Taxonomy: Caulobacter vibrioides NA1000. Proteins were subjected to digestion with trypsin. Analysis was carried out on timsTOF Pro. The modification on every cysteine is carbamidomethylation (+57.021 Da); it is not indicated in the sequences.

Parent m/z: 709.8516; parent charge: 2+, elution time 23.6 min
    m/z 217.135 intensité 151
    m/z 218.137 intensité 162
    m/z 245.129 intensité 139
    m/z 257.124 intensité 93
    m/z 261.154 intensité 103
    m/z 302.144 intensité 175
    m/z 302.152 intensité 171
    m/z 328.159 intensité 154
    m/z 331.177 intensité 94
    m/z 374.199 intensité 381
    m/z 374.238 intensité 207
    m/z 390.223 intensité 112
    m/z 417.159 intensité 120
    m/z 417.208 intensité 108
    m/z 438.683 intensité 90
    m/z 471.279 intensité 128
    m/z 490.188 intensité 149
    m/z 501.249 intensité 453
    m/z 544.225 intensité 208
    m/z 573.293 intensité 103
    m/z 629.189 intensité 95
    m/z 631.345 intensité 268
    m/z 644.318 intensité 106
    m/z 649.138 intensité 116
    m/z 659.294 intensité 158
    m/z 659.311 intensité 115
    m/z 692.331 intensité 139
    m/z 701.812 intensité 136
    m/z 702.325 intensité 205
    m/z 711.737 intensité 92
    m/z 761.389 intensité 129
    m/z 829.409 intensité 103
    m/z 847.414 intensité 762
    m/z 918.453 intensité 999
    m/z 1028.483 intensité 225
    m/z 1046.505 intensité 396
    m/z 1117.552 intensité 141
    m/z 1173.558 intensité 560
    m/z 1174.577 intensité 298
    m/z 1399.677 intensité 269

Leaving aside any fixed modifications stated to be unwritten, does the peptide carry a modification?
Negative.

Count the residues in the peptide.
Its length is 13 residues.

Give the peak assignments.
217.135,a2
245.129,b2
257.124,int(GAQ)
261.154,y2
302.152,b3
328.159,int(GAQA)
374.238,y3
417.159,int(ASEE)
501.249,b5
631.345,y5
644.318,y12 2+
659.311,b7
829.409,y7-H2O
847.414,y7
918.453,y8
1028.483,y9-H2O
1046.505,y9
1117.552,y10
1174.577,y11

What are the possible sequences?
1) MIGAQASEEQLNK (99%)

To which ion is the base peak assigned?
Assignment for m/z 918.453: y8, i.e. the last 8 residues (ASEEQLNK), charge 1+.

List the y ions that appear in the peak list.
y2, y3, y5, y7, y8, y9, y10, y11 and y12.

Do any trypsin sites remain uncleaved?
No missed cleavages.

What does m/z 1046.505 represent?
It is y9 at m/z 1046.505: the last 9 residues (QASEEQLNK), charge 1+.